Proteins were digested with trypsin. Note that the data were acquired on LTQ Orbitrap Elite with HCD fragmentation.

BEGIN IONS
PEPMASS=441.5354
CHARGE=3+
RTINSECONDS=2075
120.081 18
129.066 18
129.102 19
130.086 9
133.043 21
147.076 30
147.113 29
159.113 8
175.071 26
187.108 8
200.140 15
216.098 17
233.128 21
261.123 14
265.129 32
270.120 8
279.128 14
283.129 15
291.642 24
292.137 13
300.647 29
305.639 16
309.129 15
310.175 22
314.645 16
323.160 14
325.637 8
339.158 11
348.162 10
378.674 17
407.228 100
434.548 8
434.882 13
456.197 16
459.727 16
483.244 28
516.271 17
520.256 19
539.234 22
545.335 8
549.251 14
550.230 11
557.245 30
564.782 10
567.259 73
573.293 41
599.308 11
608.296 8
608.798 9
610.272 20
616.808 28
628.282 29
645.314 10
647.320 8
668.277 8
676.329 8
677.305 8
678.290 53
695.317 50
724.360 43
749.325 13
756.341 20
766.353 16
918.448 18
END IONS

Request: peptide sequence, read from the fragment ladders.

Since the precursor at m/z 441.5354 has charge 3+, its neutral mass is 1321.584 Da.

Reading from the C-terminal end, the y series starts at water plus a proton (19.018):
y1 147.113: +128.095 = K
y2 310.175: +163.062 = Y
y3 407.228: +97.053 = P
y4 567.259: +160.031 = C(+57.02)
y5 695.317: +128.058 = Q
y6 766.353: +71.036 = A
The gap from the last y ion to the whole peptide (MH+) is 556.24, which corresponds to an unread stretch

Reading the b ions from the N-terminus, with a proton (1.007) as the start:
b(n) 309.129: +308.122 = an unread stretch
b(n) 456.197: +147.068 = F
b(n) 557.245: +101.048 = T
b(n) 628.282: +71.037 = A
b(n) 756.341: +128.059 = Q

Partial sequence: (308.122 Da)FTAQC(+57.02)PYK.

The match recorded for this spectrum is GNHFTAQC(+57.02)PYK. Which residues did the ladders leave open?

GNH weighs 308.123, for the gap of 308.122.
Whole peptide: calculated 1321.587 Da, measured 1321.584.

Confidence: high
Peaks accounted for:
F immonium: 120.081
y1-H2O: 129.102
y1-NH3: 130.086
C(cam) immonium: 133.043
y2-NH3^2: 147.076
y1: 147.113
int. PY-CO: 233.128
int. PY: 261.123
b5-H2O^2: 270.120
b5^2: 279.128
b6-H2O^2: 305.639
b3: 309.129
y2: 310.175
b6^2: 314.645
y5^2: 348.162
b7^2: 378.674
y3: 407.228
b4: 456.197
b5-H2O: 539.234
y4-H2O: 549.251
y4-NH3: 550.230
b5: 557.245
y4: 567.259
b6-H2O: 610.272
b6: 628.282
y5-NH3: 678.290
y5: 695.317
y6-NH3: 749.325
b7: 756.341
y6: 766.353